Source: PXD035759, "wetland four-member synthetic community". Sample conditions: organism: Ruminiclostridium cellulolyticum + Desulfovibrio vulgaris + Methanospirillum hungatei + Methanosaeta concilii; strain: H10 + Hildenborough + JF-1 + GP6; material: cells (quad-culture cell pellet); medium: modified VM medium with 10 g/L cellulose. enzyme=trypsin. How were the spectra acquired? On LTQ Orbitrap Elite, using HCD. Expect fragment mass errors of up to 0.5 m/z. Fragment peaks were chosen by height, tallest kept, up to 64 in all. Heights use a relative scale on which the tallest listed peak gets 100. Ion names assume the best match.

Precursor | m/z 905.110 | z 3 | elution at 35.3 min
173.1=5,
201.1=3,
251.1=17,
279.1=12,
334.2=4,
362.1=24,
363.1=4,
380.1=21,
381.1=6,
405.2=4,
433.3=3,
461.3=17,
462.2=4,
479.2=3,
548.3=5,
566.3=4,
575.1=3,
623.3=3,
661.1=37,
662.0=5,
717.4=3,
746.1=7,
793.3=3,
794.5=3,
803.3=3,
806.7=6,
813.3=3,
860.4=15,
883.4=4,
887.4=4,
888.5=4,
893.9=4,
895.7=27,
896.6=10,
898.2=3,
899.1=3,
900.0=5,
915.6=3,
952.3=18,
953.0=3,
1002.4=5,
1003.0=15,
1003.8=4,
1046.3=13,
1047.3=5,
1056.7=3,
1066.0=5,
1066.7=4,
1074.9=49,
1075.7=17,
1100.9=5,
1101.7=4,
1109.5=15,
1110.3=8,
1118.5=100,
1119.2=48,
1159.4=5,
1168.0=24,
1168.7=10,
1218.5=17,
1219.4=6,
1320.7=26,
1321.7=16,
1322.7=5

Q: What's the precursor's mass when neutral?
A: Neutral mass: 2712.308 Da; formula: (m/z − 1.00728) × 3.

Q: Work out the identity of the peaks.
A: 405.2 y(4); 575.1 y(6); 1320.7 y(12); 661.1 y(12) 2+; 717.4 y(13) 2+; 895.7 y(17) 2+; 952.3 y(18) 2+; 1002.4 y(19) 2+; 1046.3 y(20) 2+; 1074.9 y(21) 2+; 1118.5 y(22) 2+; 1168.0 y(23) 2+; 1218.5 y(24) 2+; 279.1 b(2); 380.1 b(3); 479.2 b(4); 566.3 b(5); 623.3 b(6); 1109.5 b(11); 362.1 b(3)-H2O; 461.3 b(4)-H2O; 548.3 b(5)-H2O; 793.3 b(8)-H2O; 251.1 a(2); 363.1 b(3)-H2O 13C; 381.1 b(3) 13C; 462.2 b(4)-H2O 13C; 1110.3 b(11) 13C; 1321.7 y(12) 13C

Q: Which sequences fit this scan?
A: DYTVSGSTLANNGIPSQYRNGINSGK (0.99)

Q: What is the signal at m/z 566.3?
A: The peak at m/z 566.3 is assigned to b(5), which represents the first 5 residues (DYTVS), charge 1+.

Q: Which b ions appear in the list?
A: b2, b3, b4, b5, b6 and b11.